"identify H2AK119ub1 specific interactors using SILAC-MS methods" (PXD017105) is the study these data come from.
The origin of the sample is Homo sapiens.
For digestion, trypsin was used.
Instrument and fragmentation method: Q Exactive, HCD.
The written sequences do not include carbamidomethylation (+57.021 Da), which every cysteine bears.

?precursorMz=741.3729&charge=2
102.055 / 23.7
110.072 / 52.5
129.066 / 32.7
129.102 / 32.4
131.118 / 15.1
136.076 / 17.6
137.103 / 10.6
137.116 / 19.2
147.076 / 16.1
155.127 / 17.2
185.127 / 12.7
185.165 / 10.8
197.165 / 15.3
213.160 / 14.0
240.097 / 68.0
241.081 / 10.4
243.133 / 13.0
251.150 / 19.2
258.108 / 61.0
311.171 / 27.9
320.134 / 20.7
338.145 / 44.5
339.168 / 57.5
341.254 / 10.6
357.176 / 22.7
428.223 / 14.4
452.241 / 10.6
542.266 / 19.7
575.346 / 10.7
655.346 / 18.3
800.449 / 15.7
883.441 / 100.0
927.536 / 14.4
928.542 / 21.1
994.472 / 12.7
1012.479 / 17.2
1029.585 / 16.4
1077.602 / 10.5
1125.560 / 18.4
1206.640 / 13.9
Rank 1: EQVLEPMLNGTDK(+8), 0.99
Mods: a heavy SILAC label on K13
Formula: C56[13C]6H104N14[15N]2O23S
Explained intensity: 54%
Organism: Homo sapiens
Residues the ladder does not order: E1-Q2, P6-M7, G10-D12
What each peak is:
883.441: y8
240.097: b2-H2O
258.108: b2
339.168: b3-H2O
102.055: a1
357.176: b3
542.266: y5
137.116: y1-H2O
1125.560: y10
655.346: y6
155.127: y1
1012.479: y9
428.223: y4
213.160: internal VL
243.133: internal LE
994.472: y9-H2O
185.165: internal VL-CO
241.081: b2-NH3